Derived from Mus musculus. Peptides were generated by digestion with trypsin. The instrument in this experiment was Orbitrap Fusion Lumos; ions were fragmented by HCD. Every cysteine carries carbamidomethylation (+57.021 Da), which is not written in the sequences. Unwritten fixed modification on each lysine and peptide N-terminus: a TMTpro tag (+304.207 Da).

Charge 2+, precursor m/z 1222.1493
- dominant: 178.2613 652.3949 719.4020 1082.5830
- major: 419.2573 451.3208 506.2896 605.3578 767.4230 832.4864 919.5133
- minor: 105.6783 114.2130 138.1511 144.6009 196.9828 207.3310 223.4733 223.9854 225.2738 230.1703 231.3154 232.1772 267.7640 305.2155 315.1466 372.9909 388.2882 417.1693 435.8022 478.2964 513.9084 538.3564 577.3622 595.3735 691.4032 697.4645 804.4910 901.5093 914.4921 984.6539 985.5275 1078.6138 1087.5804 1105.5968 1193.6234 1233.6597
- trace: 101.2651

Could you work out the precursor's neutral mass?
It is 2442.284 Da, since (m/z − 1.00728) × 2 gives that value.

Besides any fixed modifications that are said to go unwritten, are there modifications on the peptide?
Modifications to report: none.

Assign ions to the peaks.
451.3208 y1 | 538.3564 y2 | 595.3735 y3 | 652.3949 y4 | 767.4230 y5 | 914.4921 y6 | 985.5275 y7 | 1082.5830 y8 | 419.2573 b1 | 506.2896 b2 | 605.3578 b3 | 719.4020 b4 | 832.4864 b5 | 919.5133 b6 | 1105.5968 b7 | 1233.6597 b8 | 1193.6234 y9-NH3 | 901.5093 b6-H2O | 1087.5804 b7-H2O | 478.2964 a2 | 577.3622 a3 | 691.4032 a4 | 804.4910 a5 | 315.1466 int(WQ) | 305.2155 cleaved tag

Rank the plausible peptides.
NSVNLSWQQPAFDGGSK
How sure: secure, 99%
Close rivals: none found